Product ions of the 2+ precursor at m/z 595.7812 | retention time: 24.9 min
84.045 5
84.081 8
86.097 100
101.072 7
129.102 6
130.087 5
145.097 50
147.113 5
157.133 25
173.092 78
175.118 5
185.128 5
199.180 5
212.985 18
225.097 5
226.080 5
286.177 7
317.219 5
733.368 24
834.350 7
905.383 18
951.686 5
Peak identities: Imm-K-NH3 at 84.081; Imm-L/I at 86.097; y1-H2O at 129.102; y1-NH3 at 130.087; a2 at 145.097; y1 at 147.113; int. AL-CO at 157.133; b2 at 173.092; int. AL at 185.128; b3 at 286.177; y3 at 317.219; y8 at 834.350; y9 at 905.383
Top candidate: TALAGDDDDAVK
Confidence in the match: 0.90
Error: +1.3 ppm; Share of listed intensity explained: 80%; Bond coverage: 5 of 11; Protein: Chaperone protein DnaK (dnaK, A0A4Y3QNS4); Residues: 550-561; Stretches of unproven order: T1-A2, G5-D9, A10-V11

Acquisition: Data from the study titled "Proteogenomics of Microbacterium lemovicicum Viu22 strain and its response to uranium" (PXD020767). The specimen is from Microbacterium sp. LEw-1055. Sample details: strain: Viu22. Protease used: trypsin. The mass spectrometer was Q Exactive HF.